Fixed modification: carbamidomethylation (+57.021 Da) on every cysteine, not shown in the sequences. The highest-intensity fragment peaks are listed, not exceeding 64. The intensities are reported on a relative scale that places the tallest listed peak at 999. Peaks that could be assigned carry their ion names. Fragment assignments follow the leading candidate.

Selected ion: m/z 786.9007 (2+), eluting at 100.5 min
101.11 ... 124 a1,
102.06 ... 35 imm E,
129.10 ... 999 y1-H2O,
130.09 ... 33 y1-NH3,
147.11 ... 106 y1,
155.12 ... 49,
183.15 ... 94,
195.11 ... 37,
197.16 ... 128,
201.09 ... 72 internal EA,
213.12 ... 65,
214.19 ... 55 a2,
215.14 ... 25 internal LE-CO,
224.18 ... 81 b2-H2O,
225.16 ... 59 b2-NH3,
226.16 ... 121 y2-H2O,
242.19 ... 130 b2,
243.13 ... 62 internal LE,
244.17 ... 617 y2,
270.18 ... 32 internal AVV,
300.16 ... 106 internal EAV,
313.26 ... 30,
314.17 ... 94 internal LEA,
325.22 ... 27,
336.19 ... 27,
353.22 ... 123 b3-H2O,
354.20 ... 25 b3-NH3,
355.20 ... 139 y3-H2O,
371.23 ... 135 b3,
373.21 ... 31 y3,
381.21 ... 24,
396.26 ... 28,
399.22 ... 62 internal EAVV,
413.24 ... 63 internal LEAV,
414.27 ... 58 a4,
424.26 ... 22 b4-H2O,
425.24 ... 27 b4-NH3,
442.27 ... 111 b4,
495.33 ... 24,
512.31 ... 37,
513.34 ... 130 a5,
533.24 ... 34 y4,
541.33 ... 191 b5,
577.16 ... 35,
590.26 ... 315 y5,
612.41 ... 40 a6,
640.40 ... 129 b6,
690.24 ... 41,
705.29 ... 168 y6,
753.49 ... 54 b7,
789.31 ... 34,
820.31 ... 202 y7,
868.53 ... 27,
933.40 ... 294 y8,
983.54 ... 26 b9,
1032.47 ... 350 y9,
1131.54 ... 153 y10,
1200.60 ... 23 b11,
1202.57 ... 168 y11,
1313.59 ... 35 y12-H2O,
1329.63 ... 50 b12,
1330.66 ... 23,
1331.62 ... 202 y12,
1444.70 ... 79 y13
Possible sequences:
1) KLEAVVIDDGCEPK - 0.99
Elemental formula: C67H113N17O24S; Mass error: +0.2 ppm; Explained intensity: 89%; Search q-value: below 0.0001; Source protein: Leucine-, isoleucine-, valine-, threonine-, and alanine-binding protein (braC, A0ABR4RJI8); Species: Bordetella bronchiseptica

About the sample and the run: The sample analysed here came from Bordetella bronchiseptica. Experimental condition: material: cells; medium: Stainer-Scholte medium. Proteolysis was carried out with trypsin. For these measurements the instrument was Q Exactive.